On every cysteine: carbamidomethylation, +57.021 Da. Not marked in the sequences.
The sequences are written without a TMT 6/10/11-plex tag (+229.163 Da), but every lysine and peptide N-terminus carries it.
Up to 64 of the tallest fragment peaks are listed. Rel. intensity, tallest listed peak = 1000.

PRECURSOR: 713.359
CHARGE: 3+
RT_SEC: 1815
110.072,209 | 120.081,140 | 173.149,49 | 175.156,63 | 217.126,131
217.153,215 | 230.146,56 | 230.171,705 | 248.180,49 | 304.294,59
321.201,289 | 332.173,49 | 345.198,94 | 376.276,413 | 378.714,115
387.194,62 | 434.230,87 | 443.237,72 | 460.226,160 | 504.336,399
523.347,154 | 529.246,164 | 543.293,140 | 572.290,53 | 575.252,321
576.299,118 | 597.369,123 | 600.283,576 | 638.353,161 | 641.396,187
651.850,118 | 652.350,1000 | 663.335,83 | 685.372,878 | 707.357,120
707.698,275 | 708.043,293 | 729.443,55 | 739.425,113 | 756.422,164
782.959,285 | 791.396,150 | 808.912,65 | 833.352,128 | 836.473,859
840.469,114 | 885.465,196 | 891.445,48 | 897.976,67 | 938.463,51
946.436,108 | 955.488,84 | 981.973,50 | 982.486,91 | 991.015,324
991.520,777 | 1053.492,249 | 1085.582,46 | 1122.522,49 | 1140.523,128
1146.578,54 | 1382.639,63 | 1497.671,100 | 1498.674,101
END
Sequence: MSQSQFDSLEDHQK
Assignment confidence: 0.99
Also possible: none found
Mods: only the fixed ones
Formula: C85[13C]8H146N22[15N]2O31S
Matched intensity: 37%
Backbone bonds with an ion: 11 of 13
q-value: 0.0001
From protein: DnaJ homolog subfamily C member 25 (Dnajc25, Q5BJW9)
Position in protein: 289-302
Species: Rattus norvegicus
Observed mass: 2137.055 Da
Order taken from the database: M1-Q3
Ions assigned: 110.07 imm. H | 120.08 imm. F | 230.17 intact tag | 321.20 y3++ | 376.28 y1 | 378.71 y4++ | 434.23 y5-H2O++ | 443.24 y5++ | 504.34 y2 | 543.29 y7++ | 576.30 b3 | 641.40 y3 | 663.34 b4 | 707.36 precursor-H2O+++ | 707.70 precursor-H2O+++ 13C | 756.42 y4 | 791.40 b5 | 885.47 y5 | 938.46 b6 | 1053.49 b7 | 1085.58 y7 | 1122.52 b8-H2O | 1140.52 b8 | 1382.64 b10 | 1497.67 b11 | 1498.67 b11 13C
Looks chimeric with: DDDSGNIKPSEFK, charge 3, m/z 713.72; its peaks: 460.23 b2 | 523.35 y2 | 575.25 b3 | 739.43 y4 | 833.35 b6 | 836.47 y5 | 946.44 b7

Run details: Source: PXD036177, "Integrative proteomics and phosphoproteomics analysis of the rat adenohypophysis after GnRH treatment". Origin (species): Rattus norvegicus. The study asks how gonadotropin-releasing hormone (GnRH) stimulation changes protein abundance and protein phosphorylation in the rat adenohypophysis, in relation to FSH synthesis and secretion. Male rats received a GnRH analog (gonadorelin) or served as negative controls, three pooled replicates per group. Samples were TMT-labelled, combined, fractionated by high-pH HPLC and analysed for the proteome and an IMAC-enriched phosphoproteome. Experimental condition: material: adenohypophysis; multiplexed conditions: negative control and GnRH (gonadorelin) treated. The proteins were cleaved with trypsin. Which instrument and fragmentation? Q Exactive HF and HCD.